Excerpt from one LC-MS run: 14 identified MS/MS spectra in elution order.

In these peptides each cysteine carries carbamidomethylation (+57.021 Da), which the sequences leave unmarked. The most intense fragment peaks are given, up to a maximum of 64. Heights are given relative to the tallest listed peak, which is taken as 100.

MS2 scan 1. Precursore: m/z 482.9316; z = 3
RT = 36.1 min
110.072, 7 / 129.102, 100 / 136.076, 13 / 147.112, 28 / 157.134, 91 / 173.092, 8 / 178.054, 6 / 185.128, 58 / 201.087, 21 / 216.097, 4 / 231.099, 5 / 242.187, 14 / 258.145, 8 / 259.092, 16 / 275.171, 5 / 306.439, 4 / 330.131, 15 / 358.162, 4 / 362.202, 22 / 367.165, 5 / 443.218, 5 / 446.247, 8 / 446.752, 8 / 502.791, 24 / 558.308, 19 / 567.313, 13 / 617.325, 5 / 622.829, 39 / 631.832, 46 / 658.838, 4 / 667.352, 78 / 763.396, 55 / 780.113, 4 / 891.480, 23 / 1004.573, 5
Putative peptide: LAEELKSNSLSQK - secure
Cleavages seen: 9 of 12 | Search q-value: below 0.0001 | Observed mass: 1445.773 Da
Fragment assignments: y1-H2O 129.10 | a2 157.13 | y12 2+ 667.35 | b2 185.13 | y7 763.40 | y11 2+ 631.83 | y11-H2O 2+ 622.83 | y1 147.11 | y9 2+ 502.79 | y8 891.48 | y3 362.20 | AE internal 201.09 | y10-H2O 2+ 558.31 | EE internal 259.09 | AEE internal 330.13 | LK internal 242.19 | y10 2+ 567.31 | y8 2+ isotope 446.75 | y8 2+ 446.25 | y3-NH3 2+ 173.09 | y2-NH3 258.15 | y2 275.17 | b4 443.22 | y9 1004.57 | EE-CO internal 231.10 | y12-NH3 2+ 658.84 | SQ internal 216.10

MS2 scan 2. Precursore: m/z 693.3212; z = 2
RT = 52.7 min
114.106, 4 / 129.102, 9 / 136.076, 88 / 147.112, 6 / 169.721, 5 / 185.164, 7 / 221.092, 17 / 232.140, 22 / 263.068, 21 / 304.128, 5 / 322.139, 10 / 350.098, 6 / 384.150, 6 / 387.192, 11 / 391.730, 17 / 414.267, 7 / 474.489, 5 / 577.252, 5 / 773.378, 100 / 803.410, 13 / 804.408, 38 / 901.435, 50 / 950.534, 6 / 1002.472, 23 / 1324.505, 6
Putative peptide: YGYTGAPVTEDGR - secure
Cleavages seen: 6 of 12 | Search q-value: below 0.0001 | Observed mass: 1384.628 Da
Fragment assignments: y7 773.38 | Y immonium 136.08 | y9 901.44 | y10 1002.47 | y2 232.14 | b2 221.09 | y7 2+ 387.19 | GYT internal 322.14 | b3 384.15 | y5 577.25 | GYT-H2O internal 304.13

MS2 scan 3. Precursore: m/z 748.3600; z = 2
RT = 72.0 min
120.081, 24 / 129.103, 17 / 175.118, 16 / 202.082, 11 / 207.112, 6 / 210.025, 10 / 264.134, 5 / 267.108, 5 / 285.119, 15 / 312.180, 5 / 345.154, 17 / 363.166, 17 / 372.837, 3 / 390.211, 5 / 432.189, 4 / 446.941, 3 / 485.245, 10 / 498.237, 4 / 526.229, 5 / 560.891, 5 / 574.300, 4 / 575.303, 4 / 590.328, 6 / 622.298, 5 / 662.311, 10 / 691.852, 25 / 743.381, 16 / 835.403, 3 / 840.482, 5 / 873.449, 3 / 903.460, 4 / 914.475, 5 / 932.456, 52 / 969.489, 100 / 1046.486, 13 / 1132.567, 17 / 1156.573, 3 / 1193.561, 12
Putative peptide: NSTFNPNMSLTNR - probable
Cleavages seen: 8 of 12 | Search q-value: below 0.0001 | Observed mass: 1494.705 Da
Fragment assignments: y8 932.46 | F immonium 120.08 | TFN-H2O internal 345.15 | TFN internal 363.17 | y1 175.12 | b3-H2O 285.12 | y9 1046.49 | y10 1193.56 | b2 202.08 | y5 590.33 | y3 390.21 | b4-H2O 432.19 | y7 835.40

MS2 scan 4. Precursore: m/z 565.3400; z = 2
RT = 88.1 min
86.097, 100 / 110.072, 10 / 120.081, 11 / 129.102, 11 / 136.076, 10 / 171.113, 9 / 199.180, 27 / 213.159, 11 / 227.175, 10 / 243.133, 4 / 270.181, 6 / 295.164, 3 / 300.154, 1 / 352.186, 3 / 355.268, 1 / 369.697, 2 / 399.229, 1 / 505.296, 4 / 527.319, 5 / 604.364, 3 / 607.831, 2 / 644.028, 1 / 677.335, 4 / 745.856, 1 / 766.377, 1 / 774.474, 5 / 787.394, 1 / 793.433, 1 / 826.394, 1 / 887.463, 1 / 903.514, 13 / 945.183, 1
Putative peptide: IIEGLVASSIK - probable
Cleavages seen: 4 of 10 | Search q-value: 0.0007 | Observed mass: 1128.665 Da
Fragment assignments: L/I immonium 86.10 | a2 199.18 | y9 903.51 | y1-H2O 129.10 | LV internal 213.16 | b2 227.18 | GL internal 171.11 | GLV internal 270.18 | y8 774.47 | IE internal 243.13 | y5 505.30 | y6 604.36 | IEG internal 300.15

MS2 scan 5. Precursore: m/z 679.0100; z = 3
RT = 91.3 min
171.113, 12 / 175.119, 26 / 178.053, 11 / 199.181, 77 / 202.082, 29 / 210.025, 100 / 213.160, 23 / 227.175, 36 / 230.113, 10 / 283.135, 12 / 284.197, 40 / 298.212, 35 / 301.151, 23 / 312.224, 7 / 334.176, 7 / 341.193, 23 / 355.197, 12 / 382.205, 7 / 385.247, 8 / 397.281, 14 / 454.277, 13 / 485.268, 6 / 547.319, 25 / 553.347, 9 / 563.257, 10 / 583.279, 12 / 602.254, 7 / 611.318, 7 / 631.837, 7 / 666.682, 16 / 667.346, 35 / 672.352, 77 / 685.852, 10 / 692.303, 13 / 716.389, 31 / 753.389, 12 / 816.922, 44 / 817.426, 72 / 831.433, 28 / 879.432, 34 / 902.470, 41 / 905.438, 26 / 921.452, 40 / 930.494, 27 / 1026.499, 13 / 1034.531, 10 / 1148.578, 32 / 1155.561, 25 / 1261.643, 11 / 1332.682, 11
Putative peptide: LLNSGYNTNQVDYVLGHK - probable
Cleavages seen: 7 of 17 | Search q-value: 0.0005 | Observed mass: 2034.008 Da
Fragment assignments: a2 199.18 | b2 227.18 | y7 831.43 | y8 930.49 | y10-NH3 1155.56 | y3 341.19 | y4 454.28 | y5 553.35 | b5 485.27

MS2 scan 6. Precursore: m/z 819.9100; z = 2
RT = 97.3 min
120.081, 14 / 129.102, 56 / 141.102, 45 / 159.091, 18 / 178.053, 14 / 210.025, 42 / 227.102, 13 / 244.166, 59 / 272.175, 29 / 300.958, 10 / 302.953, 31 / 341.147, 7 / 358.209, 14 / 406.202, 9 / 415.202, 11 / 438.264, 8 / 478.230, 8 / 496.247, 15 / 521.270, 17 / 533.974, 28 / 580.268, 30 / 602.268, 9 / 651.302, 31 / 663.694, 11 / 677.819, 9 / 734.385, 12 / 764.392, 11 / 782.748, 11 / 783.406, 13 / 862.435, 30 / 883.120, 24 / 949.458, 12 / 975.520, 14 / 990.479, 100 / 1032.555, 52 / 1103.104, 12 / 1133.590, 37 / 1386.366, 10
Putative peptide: VDSGFTGLQNVYNPK - secure
Cleavages seen: 8 of 14 | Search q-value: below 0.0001 | Observed mass: 1637.805 Da
Fragment assignments: y2 244.17 | y1-H2O 129.10 | y9 1032.56 | y10 1133.59 | y7 862.44 | y4 521.27 | y8 975.52 | F immonium 120.08 | y3 358.21 | y6 734.39 | b4-H2O 341.15

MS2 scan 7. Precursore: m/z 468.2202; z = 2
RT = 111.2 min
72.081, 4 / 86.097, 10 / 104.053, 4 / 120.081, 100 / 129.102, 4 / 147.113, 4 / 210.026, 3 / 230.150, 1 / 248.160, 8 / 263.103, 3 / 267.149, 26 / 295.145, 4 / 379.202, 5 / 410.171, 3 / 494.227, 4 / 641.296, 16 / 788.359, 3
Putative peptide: FFFDMTK - secure
Cleavages seen: 6 of 6 | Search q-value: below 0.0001 | Observed mass: 934.426 Da
Fragment assignments: F immonium 120.08 | a2 267.15 | y5 641.30 | y2 248.16 | y3 379.20 | b2 295.15 | y4 494.23 | y1 147.11 | y1-H2O 129.10 | M immonium 104.05 | FFD internal 410.17 | y6 788.36 | FD internal 263.10 | y2-H2O 230.15

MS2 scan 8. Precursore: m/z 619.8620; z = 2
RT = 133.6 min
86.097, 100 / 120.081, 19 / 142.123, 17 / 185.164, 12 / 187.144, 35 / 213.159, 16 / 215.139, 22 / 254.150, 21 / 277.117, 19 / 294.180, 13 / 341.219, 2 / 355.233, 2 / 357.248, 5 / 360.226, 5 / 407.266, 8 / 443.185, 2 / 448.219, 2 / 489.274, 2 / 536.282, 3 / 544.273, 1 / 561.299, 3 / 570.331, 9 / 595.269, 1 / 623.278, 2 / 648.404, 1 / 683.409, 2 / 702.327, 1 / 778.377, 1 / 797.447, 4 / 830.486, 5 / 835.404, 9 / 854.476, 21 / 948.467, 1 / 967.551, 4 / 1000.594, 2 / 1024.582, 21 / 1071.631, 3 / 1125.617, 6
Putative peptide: LTGLGNLYLFK - secure
Cleavages seen: 9 of 10 | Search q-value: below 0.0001 | Observed mass: 1237.709 Da
Fragment assignments: L/I immonium 86.10 | a2 187.14 | b2 215.14 | y9 1024.58 | y7 854.48 | b3-H2O 254.15 | F immonium 120.08 | y2 294.18 | y4 570.33 | y3 407.27 | y10 1125.62 | y8 967.55 | y6 797.45 | y5 683.41 | GNLY internal 448.22

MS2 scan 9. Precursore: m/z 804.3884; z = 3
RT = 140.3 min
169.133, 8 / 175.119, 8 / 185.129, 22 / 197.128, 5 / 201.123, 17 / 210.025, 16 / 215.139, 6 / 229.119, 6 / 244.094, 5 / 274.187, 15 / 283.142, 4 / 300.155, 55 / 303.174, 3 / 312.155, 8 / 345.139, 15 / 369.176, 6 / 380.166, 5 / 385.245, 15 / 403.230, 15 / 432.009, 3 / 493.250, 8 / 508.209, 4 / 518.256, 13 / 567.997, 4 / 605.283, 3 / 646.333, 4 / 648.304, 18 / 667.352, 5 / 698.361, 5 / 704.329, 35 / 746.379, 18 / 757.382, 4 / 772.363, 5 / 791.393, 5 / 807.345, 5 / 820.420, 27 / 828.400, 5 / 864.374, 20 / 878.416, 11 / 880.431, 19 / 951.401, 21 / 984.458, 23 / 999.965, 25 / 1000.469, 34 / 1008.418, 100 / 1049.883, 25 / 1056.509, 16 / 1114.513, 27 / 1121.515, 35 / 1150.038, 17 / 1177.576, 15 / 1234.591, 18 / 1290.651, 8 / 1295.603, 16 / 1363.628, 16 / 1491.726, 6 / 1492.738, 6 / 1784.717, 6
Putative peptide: IADISEQYKELLGSCWDEVR - secure
Cleavages seen: 16 of 19 | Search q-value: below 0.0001 | Observed mass: 2410.143 Da
Fragment assignments: y8 1008.42 | b3 300.16 | y9 1121.52 | y5 704.33 | y16 2+ isotope 1000.47 | y16 2+ 999.97 | b2 185.13 | y7 951.40 | y6 864.37 | y10 1234.59 | IS internal 201.12 | y17 2+ 1056.51 | y11 1363.63 | y3 403.23 | b10 1177.58 | y2 274.19 | SEQ internal 345.14 | y4 518.26 | b11 1290.65 | y1 175.12 | y12 isotope 1492.74 | y12 1491.73 | DI internal 229.12 | b7 757.38

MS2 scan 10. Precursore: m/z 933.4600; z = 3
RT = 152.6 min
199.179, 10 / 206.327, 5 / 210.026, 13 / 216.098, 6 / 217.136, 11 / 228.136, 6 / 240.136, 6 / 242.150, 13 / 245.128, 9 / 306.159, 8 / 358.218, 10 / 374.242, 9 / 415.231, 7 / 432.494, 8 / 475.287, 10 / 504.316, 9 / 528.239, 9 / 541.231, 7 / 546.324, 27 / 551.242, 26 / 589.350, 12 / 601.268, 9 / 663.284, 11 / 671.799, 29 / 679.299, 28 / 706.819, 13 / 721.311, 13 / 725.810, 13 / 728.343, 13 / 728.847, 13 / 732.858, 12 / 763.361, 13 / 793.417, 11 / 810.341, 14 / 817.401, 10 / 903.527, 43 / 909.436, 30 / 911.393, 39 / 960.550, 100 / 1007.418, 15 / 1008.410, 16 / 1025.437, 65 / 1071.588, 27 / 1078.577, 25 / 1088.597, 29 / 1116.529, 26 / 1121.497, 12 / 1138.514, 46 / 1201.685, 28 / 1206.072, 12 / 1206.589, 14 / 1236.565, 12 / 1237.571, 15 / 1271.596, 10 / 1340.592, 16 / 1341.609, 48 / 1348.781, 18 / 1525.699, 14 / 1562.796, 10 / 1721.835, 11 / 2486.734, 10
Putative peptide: NGTETDAYAAVGDNAFLQGPFIATVQK - probable
Cleavages seen: 8 of 26 | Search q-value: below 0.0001 | Observed mass: 2797.358 Da
Fragment assignments: y9 960.55 | y8 903.53 | y10 1088.60 | y11 1201.69 | y10-NH3 1071.59 | y5 546.32 | y12 1348.78 | AAV internal 242.15 | y4 475.29 | a3 245.13 | y3 374.24 | GPFI internal 415.23 | AVG internal 228.14

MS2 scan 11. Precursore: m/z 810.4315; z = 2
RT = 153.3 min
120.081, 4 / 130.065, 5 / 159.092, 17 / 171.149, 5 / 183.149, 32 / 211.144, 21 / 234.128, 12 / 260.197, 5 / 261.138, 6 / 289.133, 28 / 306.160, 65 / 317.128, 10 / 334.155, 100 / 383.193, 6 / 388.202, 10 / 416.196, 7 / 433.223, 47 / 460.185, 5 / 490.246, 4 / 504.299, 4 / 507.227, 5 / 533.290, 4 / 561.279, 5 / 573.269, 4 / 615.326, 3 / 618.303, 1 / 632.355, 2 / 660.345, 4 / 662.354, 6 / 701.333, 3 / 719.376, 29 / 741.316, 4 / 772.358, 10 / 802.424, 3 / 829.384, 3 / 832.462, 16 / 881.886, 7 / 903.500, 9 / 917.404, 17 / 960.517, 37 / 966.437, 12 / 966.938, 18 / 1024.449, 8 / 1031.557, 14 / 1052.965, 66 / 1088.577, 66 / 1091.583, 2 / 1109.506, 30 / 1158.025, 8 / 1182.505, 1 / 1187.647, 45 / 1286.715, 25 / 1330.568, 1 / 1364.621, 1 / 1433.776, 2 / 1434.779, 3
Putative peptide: WFVVGAGAIGCELLK - secure
Cleavages seen: 11 of 14 | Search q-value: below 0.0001 | Observed mass: 1618.848 Da
Fragment assignments: b2 334.16 | y11 1088.58 | a2 306.16 | b3 433.22 | y12 1187.65 | y9 960.52 | y6 719.38 | y13 1286.72 | W immonium 159.09 | y7 832.46 | y10 1031.56 | y8 903.50 | y5 662.35 | y2 260.20 | IGCE internal 460.19 | F immonium 120.08 | b6 660.35 | y14 isotope 1434.78 | a6 632.36 | y14 1433.78

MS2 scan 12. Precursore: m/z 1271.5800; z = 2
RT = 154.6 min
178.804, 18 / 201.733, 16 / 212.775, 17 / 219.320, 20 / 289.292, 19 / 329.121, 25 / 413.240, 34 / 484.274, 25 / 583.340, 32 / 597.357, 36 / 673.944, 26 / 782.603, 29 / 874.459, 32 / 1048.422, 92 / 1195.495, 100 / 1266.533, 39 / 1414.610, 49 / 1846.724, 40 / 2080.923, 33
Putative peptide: EAVLLAVSCDAFAFGQEDTNNDR - probable
Cleavages seen: 6 of 22 | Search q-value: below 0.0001 | Observed mass: 2541.145 Da
Fragment assignments: y10 1195.50 | y9 1048.42 | y16 1846.72 | y11 1266.53 | b6 597.36 | b4 413.24

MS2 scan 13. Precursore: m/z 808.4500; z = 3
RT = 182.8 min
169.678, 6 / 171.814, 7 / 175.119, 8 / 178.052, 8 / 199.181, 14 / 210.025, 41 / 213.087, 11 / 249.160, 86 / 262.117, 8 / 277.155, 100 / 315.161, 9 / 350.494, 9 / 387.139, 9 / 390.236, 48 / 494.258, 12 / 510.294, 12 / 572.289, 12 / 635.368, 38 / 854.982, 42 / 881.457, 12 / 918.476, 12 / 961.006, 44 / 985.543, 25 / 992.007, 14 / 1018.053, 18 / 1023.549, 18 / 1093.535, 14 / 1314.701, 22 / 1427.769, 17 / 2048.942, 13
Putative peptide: YIILPDPLALDTLLIDDEPRK - probable
Cleavages seen: 7 of 20 | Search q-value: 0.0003 | Observed mass: 2422.328 Da
Fragment assignments: b2 277.16 | a2 249.16 | b3 390.24 | y17 2+ 961.01 | y15 2+ 854.98 | y8 985.54 | y11 1314.70 | y12 1427.77 | PDPLA internal 494.26 | PLALD internal 510.29 | PD internal 213.09

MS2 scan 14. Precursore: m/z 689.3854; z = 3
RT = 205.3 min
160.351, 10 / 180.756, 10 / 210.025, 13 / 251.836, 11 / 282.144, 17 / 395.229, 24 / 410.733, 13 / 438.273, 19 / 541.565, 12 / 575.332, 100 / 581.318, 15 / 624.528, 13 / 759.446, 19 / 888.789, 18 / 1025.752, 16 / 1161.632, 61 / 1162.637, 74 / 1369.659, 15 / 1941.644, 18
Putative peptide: (+42.01)-AAPILNPSVPGTFALPFGVR - probable
Cleavages seen: 5 of 19 | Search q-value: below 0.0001 | Observed mass: 2065.134 Da
Fragment assignments: y5 575.33 | y11 isotope 1162.64 | y11 1161.63 | b4 395.23 | y7 759.45 | b3 282.14 | y11 2+ 581.32

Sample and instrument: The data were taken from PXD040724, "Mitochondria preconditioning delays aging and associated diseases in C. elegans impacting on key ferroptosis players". The sample analysed here came from Caenorhabditis elegans. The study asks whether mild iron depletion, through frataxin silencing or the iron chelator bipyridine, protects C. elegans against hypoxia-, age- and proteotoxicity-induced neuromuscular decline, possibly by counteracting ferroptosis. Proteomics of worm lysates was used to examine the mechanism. The sample: material: whole worms; extract: tryptic digest of worm lysate. Digestion enzyme: trypsin. Analysis was carried out on Q Exactive.